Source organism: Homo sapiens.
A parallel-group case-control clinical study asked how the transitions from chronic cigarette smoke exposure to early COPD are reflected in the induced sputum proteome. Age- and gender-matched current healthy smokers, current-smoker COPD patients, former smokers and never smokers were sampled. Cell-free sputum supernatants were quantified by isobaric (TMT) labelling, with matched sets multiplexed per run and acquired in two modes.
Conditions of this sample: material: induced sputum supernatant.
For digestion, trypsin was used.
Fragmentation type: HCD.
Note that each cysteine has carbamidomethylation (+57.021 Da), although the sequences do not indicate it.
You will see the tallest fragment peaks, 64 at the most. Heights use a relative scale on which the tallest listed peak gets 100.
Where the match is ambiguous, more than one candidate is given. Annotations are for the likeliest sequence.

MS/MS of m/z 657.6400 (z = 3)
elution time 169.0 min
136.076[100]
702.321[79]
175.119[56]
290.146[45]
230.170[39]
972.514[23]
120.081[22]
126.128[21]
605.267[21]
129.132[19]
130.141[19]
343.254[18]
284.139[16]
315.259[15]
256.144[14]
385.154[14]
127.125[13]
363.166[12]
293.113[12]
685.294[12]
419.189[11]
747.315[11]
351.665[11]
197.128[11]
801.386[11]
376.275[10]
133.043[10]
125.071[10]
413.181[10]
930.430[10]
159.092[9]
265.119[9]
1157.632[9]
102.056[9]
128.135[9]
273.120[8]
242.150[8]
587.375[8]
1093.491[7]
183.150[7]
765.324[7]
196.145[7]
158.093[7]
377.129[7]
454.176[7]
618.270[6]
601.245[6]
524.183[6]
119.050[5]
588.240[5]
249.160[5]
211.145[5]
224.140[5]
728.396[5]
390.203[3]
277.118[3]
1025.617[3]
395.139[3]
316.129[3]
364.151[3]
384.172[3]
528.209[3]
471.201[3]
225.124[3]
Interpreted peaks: immonium Y (136.076), y5 (702.321), y1 (175.119), y2 (290.146), immonium F (120.081), y4 (605.267), internal PW (284.139), internal PW-CO (256.144), b3-NH3 (385.154), internal YE (293.113), y5-NH3 (685.294), y3 (419.189), b6-H2O (747.315), y5^2 (351.665), internal VP (197.128), y6 (801.386), immonium C(cam) (133.043), internal PWE (413.181), y7 (930.430), immonium W (159.092), internal YE-CO (265.119), immonium E (102.056), y2-NH3 (273.120), b2 (242.150), y8 (1093.491), b6 (765.324), y1-NH3 (158.093), internal CSF-H2O (377.129), b5-H2O (618.270), internal CSFE (524.183), y4-NH3 (588.240), b2-H2O (224.140), internal FEI (390.203), internal FE (277.118), internal CSF (395.139), internal WE (316.129), internal SFE (364.151), b3-H2O (384.172), internal PWED (528.209), b4-H2O (471.201), b2-NH3 (225.124)
Rank 1: QLCSFEIYEVPWEDR (0.60); or QLCSFEIYEVPWEN[Deamidated]R (0.30)
Another sequence also explains some of the peaks.